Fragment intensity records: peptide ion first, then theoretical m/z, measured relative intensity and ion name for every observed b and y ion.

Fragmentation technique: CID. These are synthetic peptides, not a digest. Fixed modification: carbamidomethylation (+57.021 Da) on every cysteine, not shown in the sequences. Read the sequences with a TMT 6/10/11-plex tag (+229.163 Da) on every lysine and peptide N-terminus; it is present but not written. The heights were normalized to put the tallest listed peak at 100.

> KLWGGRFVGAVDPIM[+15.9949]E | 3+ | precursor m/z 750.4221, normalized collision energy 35
295.096 6 y2
505.233 12 y4
620.260 3 y5
652.406 18 b7^2+
700.512 1 b2
701.940 32 b8^2+
730.451 3 b9^2+
765.969 5 b10^2+
815.503 16 b11^2+
873.017 100 b12^2+
921.543 5 b13^2+
978.085 40 b14^2+
1051.603 2 b15^2+

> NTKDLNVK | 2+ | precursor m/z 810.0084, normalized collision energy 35
344.213 4 b1
376.276 23 y1
445.261 2 b2
459.276 12 b4^2+
475.344 13 y2
515.818 2 b5^2+
572.840 15 b6^2+
587.882 4 y6^2+
589.387 12 y3
622.374 9 b7^2+
638.405 13 y7^2+
702.471 92 y4
802.519 6 b3
817.498 7 y5
917.546 100 b4
1030.630 8 b5
1144.673 21 b6
1174.756 6 y6
1243.741 21 b7
1275.804 5 y7

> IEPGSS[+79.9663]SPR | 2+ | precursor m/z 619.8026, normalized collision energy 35
175.119 2 y1
272.172 19 y2
307.121 3 y5^2+
343.254 15 b1
359.204 49 y3
448.679 8 y8^2+
472.297 100 b2
526.202 65 y4
569.350 15 b3
613.234 9 y5
626.371 5 b4
670.256 18 y6
713.403 4 b5
767.308 65 y7
880.401 3 b6
896.351 9 y8
967.434 9 b7
1064.486 9 b8

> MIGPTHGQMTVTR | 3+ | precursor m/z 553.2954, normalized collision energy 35
175.119 7 y1
276.167 3 y2
361.211 6 b1
375.235 4 y3
433.741 31 b6^2+
462.252 32 b7^2+
465.235 49 y8^2+
474.295 10 b2
476.283 21 y4
515.759 3 y9^2+
526.281 53 b8^2+
531.316 28 b3
564.285 4 y10^2+
591.802 13 b9^2+
592.796 6 y11^2+
607.323 36 y5
628.369 3 b4
642.326 3 b10^2+
649.338 6 y12^2+
691.860 2 b11^2+
729.417 64 b5
735.382 27 y6
742.384 5 b12^2+
792.403 100 y7
866.476 2 b6
929.462 7 y8
1030.510 2 y9

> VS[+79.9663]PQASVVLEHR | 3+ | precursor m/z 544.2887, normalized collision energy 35
175.119 10 y1
277.656 7 y4^2+
312.178 65 y2
327.190 19 y5^2+
329.239 3 b1
376.724 27 y6^2+
420.240 18 y7^2+
441.220 46 y3
455.759 11 y8^2+
496.237 20 b2
519.788 20 y9^2+
554.305 67 y4
568.315 43 y10^2+
593.290 2 b3
651.814 4 y11^2+
653.373 100 y5
721.348 30 b4
728.874 13 b11^2+
752.441 24 y6
792.385 22 b5
839.473 27 y7
879.417 7 b6
910.510 12 y8
978.486 8 b7
1077.554 5 b8
1319.681 1 b10

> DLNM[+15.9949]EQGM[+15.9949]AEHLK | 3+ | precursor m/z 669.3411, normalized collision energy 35
313.713 8 y3^2+
376.276 15 y1
489.360 15 y2
572.324 4 b3
626.419 100 y3
755.461 4 y4
759.332 12 b11^2+
826.498 4 y5
848.402 4 b5

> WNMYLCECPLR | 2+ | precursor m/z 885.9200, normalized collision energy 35
288.203 1 y2
385.256 11 y3
416.250 32 b1
530.292 59 b2
545.286 100 y4
661.333 55 b3
674.329 17 y5
678.299 1 y10^2+
824.396 72 b4
834.360 48 y6
937.480 70 b5
947.444 57 y7
1097.511 30 b6
1110.507 74 y8
1226.554 90 b7
1241.548 48 y9
1355.590 89 y10
1386.584 46 b8
1483.637 2 b9
1596.721 17 b10